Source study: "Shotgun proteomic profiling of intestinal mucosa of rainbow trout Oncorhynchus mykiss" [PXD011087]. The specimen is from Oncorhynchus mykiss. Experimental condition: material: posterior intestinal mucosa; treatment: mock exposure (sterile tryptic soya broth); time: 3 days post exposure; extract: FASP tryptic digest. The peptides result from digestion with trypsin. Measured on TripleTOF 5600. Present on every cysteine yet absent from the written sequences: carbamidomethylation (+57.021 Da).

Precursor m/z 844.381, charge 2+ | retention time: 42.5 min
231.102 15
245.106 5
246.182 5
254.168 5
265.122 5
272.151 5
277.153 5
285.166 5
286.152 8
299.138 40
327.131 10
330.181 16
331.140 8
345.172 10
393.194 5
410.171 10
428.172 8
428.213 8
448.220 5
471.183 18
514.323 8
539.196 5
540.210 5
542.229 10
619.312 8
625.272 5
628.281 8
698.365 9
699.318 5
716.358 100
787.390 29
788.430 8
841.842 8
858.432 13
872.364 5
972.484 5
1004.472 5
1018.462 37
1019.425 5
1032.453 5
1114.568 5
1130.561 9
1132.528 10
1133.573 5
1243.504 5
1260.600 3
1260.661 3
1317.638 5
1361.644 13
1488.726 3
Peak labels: 246.182: y2 +VK; 619.312: y6; 716.358: y7 +P; 787.390: y8 +A; 858.432: y9 +A; 1018.462: y10 +C; 1260.600: y12 +EL; 1361.644: y13 +T; 327.131: b2 +YY; 699.318: y7-NH3; 410.171: b3-H2O; 299.138: a2; 471.183: int PGNSD
ID: YYTELCAAPGNSDVK
Confidence in the match: confident, 99%
Could also be: none close
Matched intensity: 53% | Cleavages seen: 8 of 14 | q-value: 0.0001 | Observed mass: 1686.747 Da | Stretches of unproven order: E4-L5, G10-D13, V14-K15